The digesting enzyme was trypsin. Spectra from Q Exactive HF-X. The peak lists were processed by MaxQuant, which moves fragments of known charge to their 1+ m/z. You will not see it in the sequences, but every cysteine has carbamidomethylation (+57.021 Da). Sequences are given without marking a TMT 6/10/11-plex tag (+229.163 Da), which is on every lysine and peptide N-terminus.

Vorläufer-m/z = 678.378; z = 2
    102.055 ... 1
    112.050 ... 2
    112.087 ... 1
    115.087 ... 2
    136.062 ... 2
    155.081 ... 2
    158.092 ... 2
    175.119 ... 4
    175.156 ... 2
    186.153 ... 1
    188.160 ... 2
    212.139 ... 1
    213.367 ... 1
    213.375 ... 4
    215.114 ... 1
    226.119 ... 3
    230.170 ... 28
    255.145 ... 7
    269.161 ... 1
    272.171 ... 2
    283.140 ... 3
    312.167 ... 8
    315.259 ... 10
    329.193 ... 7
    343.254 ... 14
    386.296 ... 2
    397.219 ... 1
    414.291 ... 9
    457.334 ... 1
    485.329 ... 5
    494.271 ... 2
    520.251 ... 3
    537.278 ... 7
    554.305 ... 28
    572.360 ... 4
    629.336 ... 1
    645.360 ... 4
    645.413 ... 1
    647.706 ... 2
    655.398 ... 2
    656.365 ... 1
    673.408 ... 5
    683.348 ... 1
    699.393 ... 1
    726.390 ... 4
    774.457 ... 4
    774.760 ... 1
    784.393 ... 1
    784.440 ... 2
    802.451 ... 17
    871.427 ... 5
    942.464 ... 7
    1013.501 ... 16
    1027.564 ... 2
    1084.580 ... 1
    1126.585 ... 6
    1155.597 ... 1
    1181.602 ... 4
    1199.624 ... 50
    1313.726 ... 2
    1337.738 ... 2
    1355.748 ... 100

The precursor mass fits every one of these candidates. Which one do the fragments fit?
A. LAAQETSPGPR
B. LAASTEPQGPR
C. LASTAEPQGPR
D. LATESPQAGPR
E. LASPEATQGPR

Which one? B, LAASTEPQGPR.

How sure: confident
Assignments: 175.12 = y1, 272.17 = y2, 329.19 = y3, 554.31 = y5, 683.35 = y6, 784.39 = y7, 871.43 = y8, 942.46 = y9, 1013.50 = y10, 343.25 = b1, 414.29 = b2, 485.33 = b3, 572.36 = b4, 673.41 = b5, 802.45 = b6, 1027.56 = b8, 1084.58 = b9, 158.09 = y1-17, 255.15 = y2-17, 312.17 = y3-17, 537.28 = y5-17, 655.40 = b5-18, 784.44 = b6-18, 315.26 = a1, 386.30 = a2, 457.33 = a3, 645.41 = a5, 774.46 = a6, 1355.75 = precursor, 155.08 = int GP, 226.12 = int PQ, 283.14 = int PQG, 102.06 = Imm-E, 112.09 = Imm-R-17, 230.17 = cleaved tag